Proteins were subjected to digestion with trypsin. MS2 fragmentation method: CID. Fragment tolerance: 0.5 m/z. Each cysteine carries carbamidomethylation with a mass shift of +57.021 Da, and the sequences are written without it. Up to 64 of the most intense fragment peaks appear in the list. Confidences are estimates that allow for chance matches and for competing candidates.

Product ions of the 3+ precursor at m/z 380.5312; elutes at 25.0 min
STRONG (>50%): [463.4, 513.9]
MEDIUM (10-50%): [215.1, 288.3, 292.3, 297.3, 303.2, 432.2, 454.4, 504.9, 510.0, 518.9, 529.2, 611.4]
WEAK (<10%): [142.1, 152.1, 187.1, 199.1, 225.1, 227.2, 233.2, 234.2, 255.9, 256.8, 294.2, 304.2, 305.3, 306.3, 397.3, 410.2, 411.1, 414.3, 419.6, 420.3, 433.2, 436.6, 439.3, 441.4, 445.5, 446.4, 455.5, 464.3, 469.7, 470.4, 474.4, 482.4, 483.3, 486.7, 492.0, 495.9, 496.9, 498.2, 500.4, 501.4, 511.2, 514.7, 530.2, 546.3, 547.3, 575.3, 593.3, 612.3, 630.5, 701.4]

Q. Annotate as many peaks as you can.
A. y2 = 303.2; y3 = 432.2; y4 = 529.2; y6 = 701.4; y8²⁺ = 463.4; y9²⁺ = 513.9; b2 = 215.1; b4 = 439.3; b6 = 611.4; b6²⁺ = 306.3; b6-H2O = 593.3; b6-H2O²⁺ = 297.3; a2 = 187.1; y7²⁺ or b8²⁺ = 419.6; y3+i = 433.2; y4+i = 530.2

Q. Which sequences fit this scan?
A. LTSHATPEQR
Probability correct: 0.99

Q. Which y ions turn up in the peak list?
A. y2, y3, y4, y6, y8 and y9.